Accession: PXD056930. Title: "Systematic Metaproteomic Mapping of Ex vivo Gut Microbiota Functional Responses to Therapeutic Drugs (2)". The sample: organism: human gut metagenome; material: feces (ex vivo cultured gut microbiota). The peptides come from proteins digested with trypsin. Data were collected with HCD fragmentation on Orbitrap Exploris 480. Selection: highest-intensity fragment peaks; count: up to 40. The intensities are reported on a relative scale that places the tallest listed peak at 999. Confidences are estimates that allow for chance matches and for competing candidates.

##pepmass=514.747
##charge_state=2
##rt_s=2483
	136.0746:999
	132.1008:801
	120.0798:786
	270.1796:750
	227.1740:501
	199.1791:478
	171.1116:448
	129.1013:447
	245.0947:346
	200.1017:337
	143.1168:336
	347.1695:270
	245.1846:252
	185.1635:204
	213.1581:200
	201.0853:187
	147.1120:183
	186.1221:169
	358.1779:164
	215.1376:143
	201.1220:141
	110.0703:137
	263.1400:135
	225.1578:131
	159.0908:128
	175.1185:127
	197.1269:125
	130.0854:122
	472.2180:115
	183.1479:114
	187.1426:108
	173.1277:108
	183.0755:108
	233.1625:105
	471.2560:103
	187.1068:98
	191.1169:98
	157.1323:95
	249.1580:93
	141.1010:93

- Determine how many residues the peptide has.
  Residues: 9.

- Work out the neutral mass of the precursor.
  It is 1027.479 Da, since (m/z − 1.00728) × 2 gives that value.

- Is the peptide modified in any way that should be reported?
  None.

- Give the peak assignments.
  - 136.0746: immonium Y
- 132.1008: y1
- 120.0798: immonium F
- 200.1017: b2
- 347.1695: b3
- 263.1400: y2
- 183.0755: b2-NH3

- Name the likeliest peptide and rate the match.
  1) AQFAQYGML	high, 95%

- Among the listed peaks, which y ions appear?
  y1 and y2.

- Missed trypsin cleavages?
  None.

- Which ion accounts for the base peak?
  For m/z 136.0746, the assignment is immonium Y: the immonium ion of tyrosine.